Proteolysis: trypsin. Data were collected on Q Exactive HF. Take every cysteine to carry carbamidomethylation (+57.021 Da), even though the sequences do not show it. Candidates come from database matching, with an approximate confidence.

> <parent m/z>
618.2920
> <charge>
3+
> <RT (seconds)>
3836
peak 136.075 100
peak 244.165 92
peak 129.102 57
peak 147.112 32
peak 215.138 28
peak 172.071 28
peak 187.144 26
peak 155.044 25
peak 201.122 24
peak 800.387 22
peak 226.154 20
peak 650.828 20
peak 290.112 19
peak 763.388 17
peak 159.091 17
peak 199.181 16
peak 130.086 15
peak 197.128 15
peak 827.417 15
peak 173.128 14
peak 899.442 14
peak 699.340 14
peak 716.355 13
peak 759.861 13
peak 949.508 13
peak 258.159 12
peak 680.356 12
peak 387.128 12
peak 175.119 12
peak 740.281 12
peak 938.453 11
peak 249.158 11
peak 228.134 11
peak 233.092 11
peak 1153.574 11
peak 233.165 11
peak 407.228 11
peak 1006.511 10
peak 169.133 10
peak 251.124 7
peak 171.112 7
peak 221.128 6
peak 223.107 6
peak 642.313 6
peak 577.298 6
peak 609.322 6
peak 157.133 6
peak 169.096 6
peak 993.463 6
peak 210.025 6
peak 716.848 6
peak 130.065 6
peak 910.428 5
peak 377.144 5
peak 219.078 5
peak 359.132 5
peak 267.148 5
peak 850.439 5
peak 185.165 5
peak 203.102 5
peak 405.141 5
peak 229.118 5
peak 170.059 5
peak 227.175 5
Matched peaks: y1-H2O 129.102, y1-NH3 130.086, immonium Y 136.075, y1 147.112, b2-NH3 155.044, int. VP-CO 169.133, b2 172.071, int. VP 197.128, int. SM 219.078, y2-H2O 226.154, int. QV 228.134, y2 244.165, b4-NH3 405.141, y9++ 577.298, y10-NH3++ 642.313, y10++ 650.828, y11++ 716.355, y12++ 759.861, y6 763.388, y8 1006.511, y9 1153.574
Candidate: GNYSMFFDKYEQVPK, probability 99%
Modifications: none | Chemical formula: C86H121N19O25S | Backbone bonds with an ion: 9 of 14 | Measured neutral mass: 1851.854 Da | Order not shown by the fragments: G1-N2, D8-K9, Y10-V13